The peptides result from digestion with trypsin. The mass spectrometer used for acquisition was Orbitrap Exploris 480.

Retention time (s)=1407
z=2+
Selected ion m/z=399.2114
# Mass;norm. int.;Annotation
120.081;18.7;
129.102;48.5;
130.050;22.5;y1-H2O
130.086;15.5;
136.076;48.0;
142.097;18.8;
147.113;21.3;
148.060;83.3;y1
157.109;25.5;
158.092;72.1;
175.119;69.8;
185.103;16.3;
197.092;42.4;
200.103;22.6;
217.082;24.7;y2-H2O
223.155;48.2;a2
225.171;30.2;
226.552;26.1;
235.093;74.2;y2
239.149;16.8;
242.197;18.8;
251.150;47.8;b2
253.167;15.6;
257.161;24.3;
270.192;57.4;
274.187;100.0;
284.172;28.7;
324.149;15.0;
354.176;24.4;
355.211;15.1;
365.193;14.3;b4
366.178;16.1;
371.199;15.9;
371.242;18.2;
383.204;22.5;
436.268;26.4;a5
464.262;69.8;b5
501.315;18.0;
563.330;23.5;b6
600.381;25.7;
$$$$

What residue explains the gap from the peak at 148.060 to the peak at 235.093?
The gap is 87.033, which matches serine (S), residue mass 87.032.

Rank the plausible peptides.
HIGGVVSE
Reliability: 99%

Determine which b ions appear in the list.
b2, b4, b5 and b6.

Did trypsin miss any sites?
No, none.

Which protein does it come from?
L-asparaginase/GlutRNAGln amidotransferase subunit D (Ferpe_1903, H9UEK9), residues 333 to 340.

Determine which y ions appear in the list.
y1 and y2.